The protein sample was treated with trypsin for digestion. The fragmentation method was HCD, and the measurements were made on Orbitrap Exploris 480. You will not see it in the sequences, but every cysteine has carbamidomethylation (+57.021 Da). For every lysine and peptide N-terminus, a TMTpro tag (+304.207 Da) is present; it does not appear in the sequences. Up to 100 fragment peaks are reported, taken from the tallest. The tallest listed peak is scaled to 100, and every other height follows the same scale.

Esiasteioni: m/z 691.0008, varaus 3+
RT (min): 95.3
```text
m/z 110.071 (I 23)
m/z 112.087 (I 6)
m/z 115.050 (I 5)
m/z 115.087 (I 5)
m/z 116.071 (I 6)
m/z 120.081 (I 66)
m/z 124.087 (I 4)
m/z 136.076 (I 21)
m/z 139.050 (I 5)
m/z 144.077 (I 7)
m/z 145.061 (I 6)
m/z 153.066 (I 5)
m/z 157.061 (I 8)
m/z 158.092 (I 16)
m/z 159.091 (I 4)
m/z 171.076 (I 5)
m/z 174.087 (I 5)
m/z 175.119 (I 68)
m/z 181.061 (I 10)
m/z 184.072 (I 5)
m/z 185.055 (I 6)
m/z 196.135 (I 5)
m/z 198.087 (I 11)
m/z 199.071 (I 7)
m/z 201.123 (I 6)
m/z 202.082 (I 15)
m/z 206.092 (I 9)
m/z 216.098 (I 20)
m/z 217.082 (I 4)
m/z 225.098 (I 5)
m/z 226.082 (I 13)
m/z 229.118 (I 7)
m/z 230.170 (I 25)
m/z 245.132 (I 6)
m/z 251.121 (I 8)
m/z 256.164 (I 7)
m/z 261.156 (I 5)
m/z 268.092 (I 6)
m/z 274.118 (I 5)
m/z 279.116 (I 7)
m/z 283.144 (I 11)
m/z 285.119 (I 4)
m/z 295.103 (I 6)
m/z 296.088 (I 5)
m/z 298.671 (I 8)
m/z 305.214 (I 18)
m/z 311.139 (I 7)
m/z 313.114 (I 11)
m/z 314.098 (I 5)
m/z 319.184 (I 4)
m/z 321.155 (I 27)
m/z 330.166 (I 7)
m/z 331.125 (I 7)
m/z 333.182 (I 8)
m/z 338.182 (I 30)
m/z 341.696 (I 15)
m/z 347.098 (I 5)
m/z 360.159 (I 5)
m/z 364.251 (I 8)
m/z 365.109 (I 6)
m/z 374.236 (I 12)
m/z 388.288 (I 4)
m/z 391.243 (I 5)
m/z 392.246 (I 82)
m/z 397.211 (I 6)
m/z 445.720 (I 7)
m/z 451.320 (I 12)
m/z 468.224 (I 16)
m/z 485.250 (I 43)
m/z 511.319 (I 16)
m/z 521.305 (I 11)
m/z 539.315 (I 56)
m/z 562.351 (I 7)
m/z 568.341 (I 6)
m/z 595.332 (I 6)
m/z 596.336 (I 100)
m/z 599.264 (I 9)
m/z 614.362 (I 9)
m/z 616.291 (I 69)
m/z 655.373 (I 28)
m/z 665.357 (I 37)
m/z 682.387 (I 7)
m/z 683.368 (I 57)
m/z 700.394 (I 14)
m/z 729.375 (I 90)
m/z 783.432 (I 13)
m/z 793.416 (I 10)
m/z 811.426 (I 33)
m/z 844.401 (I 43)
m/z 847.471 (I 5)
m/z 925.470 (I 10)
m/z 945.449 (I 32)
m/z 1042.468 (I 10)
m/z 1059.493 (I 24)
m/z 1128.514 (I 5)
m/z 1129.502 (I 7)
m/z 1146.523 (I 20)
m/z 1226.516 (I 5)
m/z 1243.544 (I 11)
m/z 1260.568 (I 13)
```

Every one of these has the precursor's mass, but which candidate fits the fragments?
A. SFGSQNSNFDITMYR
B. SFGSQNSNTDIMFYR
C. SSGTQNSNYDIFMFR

B, which is SFGSQNSNTDIMFYR. The b and y ions that match come to 12 for A, 16 for B and 2 for C.

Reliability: very strong, 99%
Peak labels:
175.119: y1 +R
338.182: y2 +Y
485.250: y3 +F
616.291: y4 +M
729.375: y5 +I
844.401: y6 +D
945.449: y7 +T
1059.493: y8 +N
1146.523: y9 +S
1260.568: y10 +N
392.246: b1 +S
539.315: b2 +F
596.336: b3 +G
683.368: b4 +S
811.426: b5 +Q
925.470: b6 +N
158.092: y1-NH3
321.155: y2-NH3
468.224: y3-NH3
599.264: y4-NH3
1042.468: y8-NH3
1128.514: y9-H2O
1129.502: y9-NH3
1243.544: y10-NH3
521.305: b2-H2O
665.357: b4-H2O
793.416: b5-H2O
364.251: a1
511.319: a2
568.341: a3
655.373: a4
783.432: a5
145.061: int(GS)
174.087: int(NS-CO)
184.072: int(NS-H2O)
198.087: int(SQ-H2O)
199.071: int(TD-H2O)
201.123: int(DI-CO)
202.082: int(NS)
216.098: int(SQ)
217.082: int(TD)
229.118: int(DI)
245.132: int(IM)
251.121: int(MF-CO)
279.116: int(MF)
283.144: int(FY-CO)
311.139: int(FY)
313.114: int(NTD-H2O)
330.166: int(TDI)
331.125: int(NTD)
360.159: int(DIM)
112.087: imm R-NH3
120.081: imm F
136.076: imm Y
305.214: cleaved tag